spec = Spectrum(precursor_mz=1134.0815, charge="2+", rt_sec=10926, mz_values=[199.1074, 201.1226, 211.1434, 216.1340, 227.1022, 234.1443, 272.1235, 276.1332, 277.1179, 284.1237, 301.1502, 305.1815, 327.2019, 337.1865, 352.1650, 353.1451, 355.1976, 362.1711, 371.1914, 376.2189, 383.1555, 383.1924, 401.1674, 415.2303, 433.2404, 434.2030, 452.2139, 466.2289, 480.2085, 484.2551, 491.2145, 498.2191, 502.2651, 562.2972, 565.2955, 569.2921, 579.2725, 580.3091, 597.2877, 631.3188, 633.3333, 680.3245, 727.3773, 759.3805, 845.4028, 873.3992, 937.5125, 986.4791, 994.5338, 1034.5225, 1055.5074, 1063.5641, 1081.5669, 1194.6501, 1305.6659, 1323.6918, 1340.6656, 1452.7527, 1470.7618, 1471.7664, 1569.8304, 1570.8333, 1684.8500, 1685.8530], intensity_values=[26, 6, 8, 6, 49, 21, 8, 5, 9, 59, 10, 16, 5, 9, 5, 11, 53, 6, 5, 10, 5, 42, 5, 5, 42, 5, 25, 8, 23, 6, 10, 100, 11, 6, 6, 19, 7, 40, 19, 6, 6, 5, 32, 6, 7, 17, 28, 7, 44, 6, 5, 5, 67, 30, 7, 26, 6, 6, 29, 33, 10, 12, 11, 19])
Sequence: SIPEGVDVFEISGPLFFGAASK
How sure: secure
Mods: none
Elemental formula: C106H159N23O32
Calculated monoisotopic mass: 2266.1522 Da
Matched intensity: 82%
Backbone bonds with an ion: 15 of 21
Protein: Sulfate transporter family protein (CT0714, Q8KEH5)
Protein's organism: Chlorobaculum tepidum
Measured neutral mass: 2266.148 Da
Fragment annotation:
ion	m/z
int PE-CO	199.1074
b2	201.1226
int IP	211.1434
y2-H2O	216.1340
int PE	227.1022
y2	234.1443
int GVD	272.1235
int FGA	276.1332
int FE	277.1179
int PEG	284.1237
y3	305.1815
int FFG	352.1650
int ISGP	355.1976
int DVF	362.1711
int GVDV	371.1914
y4	376.2189
int PEGV	383.1924
int EGVD	401.1674
y5-H2O	415.2303
y5	433.2404
b5-H2O	466.2289
int DVFE	491.2145
int PEGVD	498.2191
y6-H2O	562.2972
b6-H2O	565.2955
y6	580.3091
int PEGVDV	597.2877
b7-H2O	680.3245
y7	727.3773
y9	937.5125
y10	994.5338
b10-H2O	1055.5074
y11-H2O	1063.5641
y11	1081.5669
y12	1194.6501
y13	1323.6918
y14-H2O	1452.7527
y14	1470.7618
y14 13C	1471.7664
y15	1569.8304
y15 13C	1570.8333
y16	1684.8500
y16 13C	1685.8530

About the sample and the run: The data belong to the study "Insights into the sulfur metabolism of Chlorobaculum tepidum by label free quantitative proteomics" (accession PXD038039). Sample species: Chlorobaculum tepidum TLS. The sample: material: whole cell lysate; time: 20 hours post incubation. Cleaved with trypsin. Fragmented by HCD.